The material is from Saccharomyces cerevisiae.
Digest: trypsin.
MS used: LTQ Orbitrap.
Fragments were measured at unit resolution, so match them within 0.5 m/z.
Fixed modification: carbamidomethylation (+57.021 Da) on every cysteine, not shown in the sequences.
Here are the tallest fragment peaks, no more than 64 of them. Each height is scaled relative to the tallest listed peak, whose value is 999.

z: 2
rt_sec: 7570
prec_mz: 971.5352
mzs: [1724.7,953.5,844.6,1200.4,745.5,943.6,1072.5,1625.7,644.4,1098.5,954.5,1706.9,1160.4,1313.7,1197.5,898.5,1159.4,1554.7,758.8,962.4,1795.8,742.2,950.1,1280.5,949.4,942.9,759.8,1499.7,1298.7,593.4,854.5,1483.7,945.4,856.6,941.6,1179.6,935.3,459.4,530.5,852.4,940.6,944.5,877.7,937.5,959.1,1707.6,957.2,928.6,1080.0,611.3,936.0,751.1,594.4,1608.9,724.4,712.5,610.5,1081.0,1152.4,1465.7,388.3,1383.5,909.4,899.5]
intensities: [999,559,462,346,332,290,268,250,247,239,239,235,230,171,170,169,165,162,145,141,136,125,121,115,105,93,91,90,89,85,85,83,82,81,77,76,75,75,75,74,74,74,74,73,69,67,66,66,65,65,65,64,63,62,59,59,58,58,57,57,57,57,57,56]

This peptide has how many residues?
The peptide has 18 residues.

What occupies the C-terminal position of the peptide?
K = lysine.

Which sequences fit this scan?
IELSWLQEVVTNAAAVAK 99%

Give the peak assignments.
388.3: y4 | 459.4: y5 | 611.3: b5-H2O | 644.4: y7 | 724.4: b6-H2O | 742.2: b6 | 745.5: y8 | 844.6: y9 | 852.4: b7-H2O | 943.6: y10 | 944.5: y10 13C | 962.4: p-H2O++ | 1072.5: y11 | 1098.5: b9 | 1179.6: b10-H2O | 1197.5: b10 | 1200.4: y12 | 1280.5: b11-H2O | 1298.7: b11 | 1313.7: y13 | 1465.7: b13-H2O | 1483.7: b13 | 1499.7: y14 | 1554.7: b14 | 1608.9: b15-NH3 | 1625.7: b15 | 1706.9: b16-H2O | 1724.7: b16 | 1795.8: b17

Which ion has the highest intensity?
Peak at m/z 1724.7, assigned b16: the first 16 residues (IELSWLQEVVTNAAAV), charge 1+.

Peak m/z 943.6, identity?
That peak, m/z 943.6, is y10: the last 10 residues (VVTNAAAVAK), charge 1+.

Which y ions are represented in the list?
y4, y5, y7, y8, y9, y10, y11, y12, y13 and y14.